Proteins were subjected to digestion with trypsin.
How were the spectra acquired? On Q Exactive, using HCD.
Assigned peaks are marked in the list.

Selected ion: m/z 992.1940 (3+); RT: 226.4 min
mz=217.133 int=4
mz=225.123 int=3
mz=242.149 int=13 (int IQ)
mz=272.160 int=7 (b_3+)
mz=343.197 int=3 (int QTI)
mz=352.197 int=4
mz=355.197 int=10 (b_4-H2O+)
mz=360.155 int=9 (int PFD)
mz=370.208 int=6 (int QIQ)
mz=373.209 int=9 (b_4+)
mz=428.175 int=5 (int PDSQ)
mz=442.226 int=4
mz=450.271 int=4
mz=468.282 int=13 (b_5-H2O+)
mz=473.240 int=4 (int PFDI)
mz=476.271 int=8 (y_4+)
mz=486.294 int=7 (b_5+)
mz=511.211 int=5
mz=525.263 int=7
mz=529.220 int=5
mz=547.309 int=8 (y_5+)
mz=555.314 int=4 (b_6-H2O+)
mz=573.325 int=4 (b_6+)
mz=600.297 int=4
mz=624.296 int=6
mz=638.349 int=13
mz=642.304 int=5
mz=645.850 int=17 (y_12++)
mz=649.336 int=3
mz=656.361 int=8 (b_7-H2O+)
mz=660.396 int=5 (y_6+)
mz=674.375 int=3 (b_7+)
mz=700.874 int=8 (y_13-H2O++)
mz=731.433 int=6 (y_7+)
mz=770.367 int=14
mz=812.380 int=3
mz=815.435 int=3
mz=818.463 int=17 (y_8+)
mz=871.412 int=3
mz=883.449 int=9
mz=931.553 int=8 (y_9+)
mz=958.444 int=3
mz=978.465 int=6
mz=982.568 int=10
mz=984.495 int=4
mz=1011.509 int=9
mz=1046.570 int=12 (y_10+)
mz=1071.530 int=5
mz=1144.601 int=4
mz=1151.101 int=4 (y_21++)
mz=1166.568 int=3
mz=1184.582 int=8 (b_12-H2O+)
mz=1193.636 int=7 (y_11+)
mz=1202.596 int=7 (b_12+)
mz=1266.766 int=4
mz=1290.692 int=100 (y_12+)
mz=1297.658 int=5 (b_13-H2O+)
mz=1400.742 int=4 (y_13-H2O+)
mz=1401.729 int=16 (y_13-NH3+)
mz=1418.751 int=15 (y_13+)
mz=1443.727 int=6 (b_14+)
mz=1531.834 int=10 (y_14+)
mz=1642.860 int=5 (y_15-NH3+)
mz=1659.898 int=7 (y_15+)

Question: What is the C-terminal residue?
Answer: Lysine, i.e. K.

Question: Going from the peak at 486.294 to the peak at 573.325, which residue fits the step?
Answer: The gap amounts to 87.031; the matching residue is serine (S) at residue mass 87.032.

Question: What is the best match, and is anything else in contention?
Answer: SLATLSTPDSQTIQIQPFDISALASIEK
Assignment confidence: 99%
Also possible: none